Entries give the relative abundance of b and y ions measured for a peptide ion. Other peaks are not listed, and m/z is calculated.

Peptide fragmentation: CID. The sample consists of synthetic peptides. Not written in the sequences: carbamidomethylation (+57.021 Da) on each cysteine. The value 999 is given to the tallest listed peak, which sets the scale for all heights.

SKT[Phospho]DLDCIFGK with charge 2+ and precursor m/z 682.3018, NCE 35
204.1343 80 y2
216.1343 290 b2
312.6623 20 y5^2
351.2027 370 y3
397.1483 50 b3
450.6621 20 b7^2
464.2867 120 y4
484.2313 20 y8^2
512.1752 130 b4
574.7383 40 y9^2
580.7383 40 b9^2
609.2490 30 b10^2
624.3174 999 y5
625.2593 440 b5
638.7858 90 y10^2
739.3444 509 y6
740.2863 519 b6
852.4284 320 y7
900.3169 40 b7
967.4553 440 y8
1013.4009 160 b8
1148.4694 300 y9
1160.4694 100 b9
1217.4908 40 b10

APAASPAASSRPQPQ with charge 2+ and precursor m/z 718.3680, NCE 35
240.1343 60 b3
244.1292 150 y2
311.1714 60 b4
398.2034 200 b5
469.2405 70 y4
495.2562 30 b6
519.7700 140 y10^2
532.7778 20 b12^2
563.2860 80 y11^2
566.2933 40 b7
596.8071 80 b13^2
598.8046 20 y12^2
625.3416 60 y5
634.3231 20 y13^2
637.3304 110 b8
645.3335 120 b14^2
682.8495 270 y14^2
712.3737 60 y6
799.4057 180 y7
811.3945 20 b10
870.4428 150 y8
941.4799 60 y9
967.4955 160 b11
1038.5327 999 y10
1125.5647 230 y11
1192.6069 170 b13
1196.6018 60 y12
1267.6389 30 y13
1289.6597 40 b14

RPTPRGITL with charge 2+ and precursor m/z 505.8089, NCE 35
226.6344 10 b4^2
233.1496 230 y2
254.1611 170 b2
304.6850 250 b5^2
333.1957 60 b6^2
346.2336 40 y3
355.2088 100 b3
379.2320 20 y7^2
389.7378 130 b7^2
427.7584 290 y8^2
440.2616 669 b8^2
452.2616 20 b4
608.3627 40 b5
656.4090 160 y6
757.4567 110 y7
854.5094 999 y8

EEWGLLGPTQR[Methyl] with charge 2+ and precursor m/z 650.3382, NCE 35
259.0925 10 b2
445.1718 20 b3
502.1932 30 b4
515.2936 240 y4
521.2957 220 y9^2
572.3151 999 y5
615.2773 130 b5
685.3992 370 y6
728.3614 360 b6
785.3828 120 b7
798.4832 40 y7
855.5047 100 y8
1041.5840 30 y9
1111.5419 10 b10

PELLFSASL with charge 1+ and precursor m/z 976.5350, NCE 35
340.1867 285 b3
377.2031 51 y4
453.2708 316 b4
524.2715 153 y5
600.3392 693 b5
637.3555 133 y6
687.3712 489 b6
750.4396 163 y7
758.4083 999 b7
845.4404 928 b8
879.4822 958 y8

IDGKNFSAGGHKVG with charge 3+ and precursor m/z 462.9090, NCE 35
175.1077 36 y2
220.6344 36 y4^2
229.1183 109 b2
249.1452 36 y5^2
277.6559 145 y6^2
303.2027 36 y3
313.1745 109 y7^2
356.6905 54 y8^2
381.6927 73 b7^2
414.2347 36 b4
417.2112 36 b8^2
440.2616 127 y4
445.7220 127 b9^2
487.2462 54 y10^2
497.2831 73 y5
528.2776 36 b5
542.7621 145 b11^2
551.2936 36 y11^2
554.3045 254 y6
579.8044 690 y12^2
606.8096 272 b12^2
625.3416 145 y7
637.3178 999 y13^2
656.3439 36 b13^2
675.3461 36 b6
712.3737 36 y8
762.3781 36 b7
833.4152 36 b8

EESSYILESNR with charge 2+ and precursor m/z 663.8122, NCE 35
259.0925 30 b2
289.1619 60 y2
346.1245 20 b3
376.1939 410 y3
433.1565 10 b4
447.7376 10 y7^2
491.2536 10 y8^2
505.2365 619 y4
534.7697 60 y9^2
596.2198 70 b5
599.2910 10 y10^2
618.3206 999 y5
709.3039 90 b6
731.4046 539 y6
822.3880 100 b7
894.4680 150 y7
951.4305 80 b8
981.5000 60 y8
1038.4626 20 b9
1068.5320 180 y9

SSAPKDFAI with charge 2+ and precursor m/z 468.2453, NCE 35
175.0713 100 b2
203.1390 50 y2
246.1084 90 b3
343.1612 20 b4
345.6947 80 y6^2
350.2074 20 y3
381.2133 300 y7^2
402.6980 220 b8^2
424.7292 50 y8^2
586.2831 30 b6
593.3293 20 y5
690.3821 739 y6
733.3515 100 b7
761.4192 250 y7
804.3887 999 b8

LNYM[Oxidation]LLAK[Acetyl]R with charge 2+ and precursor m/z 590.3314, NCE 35
175.1190 100 y1
228.1343 180 b2
345.2245 360 y2
391.1976 130 b3
395.2362 20 y6^2
416.2616 999 y3
476.7679 909 y7^2
503.2755 30 b8^2
529.3456 709 y4
533.7893 210 y8^2
538.2330 230 b4
642.4297 509 y5
651.3171 260 b5
764.4011 300 b6
789.4651 430 y6
835.4382 110 b7
952.5284 549 y7
1005.5438 260 b8
1066.5714 30 y8

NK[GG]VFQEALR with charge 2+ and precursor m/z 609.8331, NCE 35
175.1190 30 y1
288.2030 70 y2
357.1881 480 b2
359.2401 160 y3
366.1954 10 b5^2
382.2085 20 y6^2
456.2565 460 b3
466.2352 20 b7^2
488.2827 190 y4
522.7773 100 b8^2
552.8116 529 y8^2
603.3250 120 b4
616.3413 160 y5
731.3835 60 b5
763.4097 889 y6
860.4261 80 b6
862.4781 999 y7
931.4632 70 b7
1044.5472 90 b8

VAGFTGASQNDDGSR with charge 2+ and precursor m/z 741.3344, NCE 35
228.1343 30 b3
262.1510 20 y2
319.1725 140 y3
375.2027 80 b4
434.1994 170 y4
439.6836 20 y8^2
476.2504 70 b5
503.7129 30 y10^2
533.2719 60 b6
549.2263 110 y5
554.2367 190 y11^2
604.3090 190 b7
627.7709 160 y12^2
656.2816 549 y13^2
663.2693 310 y6
691.3409 170 b8
791.3278 290 y7
819.3995 80 b9
878.3599 999 y8
933.4424 50 b10
949.3970 280 y9
1006.4185 939 y10
1048.4694 110 b11
1107.4661 769 y11
1163.4963 120 b12
1220.5178 10 b13
1254.5345 20 y12
1307.5498 30 b14
1311.5560 70 y13

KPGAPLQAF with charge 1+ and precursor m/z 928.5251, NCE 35
354.2136 90 b4
365.1819 90 y3
451.2664 10 b5
478.2660 10 y4
564.3504 300 b6
575.3188 999 y5
646.3559 260 y6
692.4090 360 b7
703.3774 230 y7
763.4461 529 b8
800.4301 639 y8

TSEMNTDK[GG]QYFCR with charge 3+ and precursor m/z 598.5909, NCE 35
175.1190 20 y1
189.0870 150 b2
318.1296 120 b3
323.1443 80 y4^2
335.1496 170 y2
387.1736 50 y5^2
449.1701 90 b4
482.2180 859 y3
508.2426 370 y6^2
511.2164 80 b8^2
563.2130 140 b5
565.7560 310 y7^2
575.2457 260 b9^2
616.2798 280 y8^2
645.2814 879 y4
656.7773 90 b10^2
664.2607 150 b6
673.3013 400 y9^2
730.3115 170 b11^2
738.8215 619 y10^2
773.3399 320 y5
779.2876 150 b7
803.3428 999 y11^2
810.3268 30 b12^2
846.8589 190 y12^2
1015.4778 30 y6
1021.4255 40 b8
1130.5048 10 y7
1149.4841 20 b9

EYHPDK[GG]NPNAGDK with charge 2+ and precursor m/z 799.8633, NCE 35
262.1397 20 y2
301.1506 50 y6^2
319.1612 30 y3
390.1983 60 y4
430.1721 579 b3
504.2412 40 y5
585.2809 430 y10^2
601.2940 330 y6
640.7864 10 b10^2
642.2518 120 b5
653.8104 999 y11^2
715.3369 130 y7
726.8105 190 b12^2
735.3420 360 y12^2
884.3897 60 b6
957.4749 320 y8
998.4326 140 b7
1072.5018 80 y9
1169.5546 929 y10
1209.5283 30 b9
1280.5654 30 b10
1469.6768 20 y12